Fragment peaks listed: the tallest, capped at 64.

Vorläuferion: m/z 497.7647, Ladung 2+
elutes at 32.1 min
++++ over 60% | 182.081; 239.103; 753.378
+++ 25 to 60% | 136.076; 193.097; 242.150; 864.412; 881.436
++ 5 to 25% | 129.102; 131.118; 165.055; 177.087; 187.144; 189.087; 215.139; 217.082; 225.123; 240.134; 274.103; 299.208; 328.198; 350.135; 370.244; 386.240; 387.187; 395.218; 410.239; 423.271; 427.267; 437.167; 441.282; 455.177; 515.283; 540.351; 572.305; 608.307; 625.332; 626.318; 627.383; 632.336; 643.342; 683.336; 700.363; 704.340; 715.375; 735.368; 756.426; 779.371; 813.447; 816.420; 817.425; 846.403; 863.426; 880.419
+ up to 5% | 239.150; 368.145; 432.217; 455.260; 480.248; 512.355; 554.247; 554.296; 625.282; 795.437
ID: IQKAVSEGY (secure)
Mods: none
Monoisotopic mass: 993.5131 Da
Matched intensity: 70%
Backbone bonds with an ion: 8 of 8
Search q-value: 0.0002
Protein: Cytidine deaminase (CDA, P32320)
Stretches of unproven order: none
Peak labels: 182.081 is y1 +Y; 239.103 is y2 +G; 368.145 is y3 +E; 455.177 is y4 +S; 554.247 is y5 +V; 625.282 is y6 +A; 753.378 is y7 +K; 881.436 is y8 +Q; 242.150 is b2 +IQ; 370.244 is b3 +K; 441.282 is b4 +A; 540.351 is b5 +V; 627.383 is b6 +S; 756.426 is b7 +E; 813.447 is b8 +G; 350.135 is y3-H2O; 437.167 is y4-H2O; 735.368 is y7-H2O; 863.426 is y8-H2O; 864.412 is y8-NH3; 432.217 is y8-H2O++; 225.123 is b2-NH3; 423.271 is b4-H2O; 795.437 is b8-H2O; 512.355 is a5; 189.087 is internal SE-CO; 217.082 is internal SE; 274.103 is internal SEG; 299.208 is internal KAV; 328.198 is internal QKA; 386.240 is internal KAVS; 387.187 is internal AVSE; 427.267 is internal QKAV; 136.076 is immonium Y

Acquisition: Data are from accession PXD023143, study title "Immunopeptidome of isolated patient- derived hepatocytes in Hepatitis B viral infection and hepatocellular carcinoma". This one is from Homo sapiens. Recorded for this sample: extract: HLA-I bound peptides (immunoprecipitation). These peptides were analyzed without prior protease digestion. MS/MS on Orbitrap Fusion Lumos, fragmentation by HCD.